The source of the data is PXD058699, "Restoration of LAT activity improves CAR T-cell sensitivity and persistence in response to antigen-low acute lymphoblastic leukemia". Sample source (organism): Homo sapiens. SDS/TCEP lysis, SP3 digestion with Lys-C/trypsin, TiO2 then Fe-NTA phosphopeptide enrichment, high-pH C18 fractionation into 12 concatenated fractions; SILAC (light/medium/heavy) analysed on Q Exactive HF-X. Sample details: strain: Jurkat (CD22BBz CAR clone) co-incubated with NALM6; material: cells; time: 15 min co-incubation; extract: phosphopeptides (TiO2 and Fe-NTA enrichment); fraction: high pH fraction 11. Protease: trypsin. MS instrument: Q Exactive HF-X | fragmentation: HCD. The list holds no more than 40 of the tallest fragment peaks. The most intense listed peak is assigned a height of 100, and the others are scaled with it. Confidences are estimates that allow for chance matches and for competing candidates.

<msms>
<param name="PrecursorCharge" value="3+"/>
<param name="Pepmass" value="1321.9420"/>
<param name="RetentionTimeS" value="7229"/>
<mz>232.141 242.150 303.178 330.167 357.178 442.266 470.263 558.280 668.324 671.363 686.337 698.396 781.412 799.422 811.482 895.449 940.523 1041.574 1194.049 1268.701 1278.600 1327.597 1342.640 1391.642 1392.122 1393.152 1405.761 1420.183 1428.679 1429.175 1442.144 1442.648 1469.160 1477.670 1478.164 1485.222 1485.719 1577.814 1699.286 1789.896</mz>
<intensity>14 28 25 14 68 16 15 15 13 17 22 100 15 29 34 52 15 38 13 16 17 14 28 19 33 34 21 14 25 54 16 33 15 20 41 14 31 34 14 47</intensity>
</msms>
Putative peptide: LQDISELLATGAGLS[Phospho]ES[Phospho]EAEPDGDHNITELPQAVAGR
ID confidence: fairly confident
Other candidates: LQDISELLAT[Phospho]GAGLSES[Phospho]EAEPDGDHNITELPQAVAGR, doubtful; LQDISELLAT[Phospho]GAGLS[Phospho]ESEAEPDGDHNITELPQAVAGR, doubtful
Modifications: phosphorylation on S15 and phosphorylation on S17
Monoisotopic mass: 3962.7824 Da
Precursor error: +5.5 ppm
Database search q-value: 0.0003
From protein: Suppressor of SWI4 1 homolog (PPAN, Q9NQ55)
Location: 224-260
Protein's organism: Homo sapiens
Residues the ladder does not order: L1-Q2, S5-E6, L8-E20, P21-D22, G23-D24, N26-I27, P31-V34, G36-R37
What each peak is for the first candidate: 232.141 y2 | 303.178 y3 | 698.396 y7 | 811.482 y8 | 940.523 y9 | 1041.574 y10 | 1268.701 y12 | 1405.761 y13 | 1577.814 y15 | 1789.896 y17 | 895.449 y17++ | 242.150 b2 | 357.178 b3 | 470.263 b4 | 686.337 b6 | 799.422 b7 | 1327.597 y25-H3PO4++ | 1442.144 y28-H3PO4++ | 1477.670 y29-H3PO4++ | 668.324 b6-H2O | 781.412 b7-H2O | 442.266 a4 | 330.167 ISE internal | 1442.648 y28-H3PO4++ isotope | 1478.164 y29-H3PO4++ isotope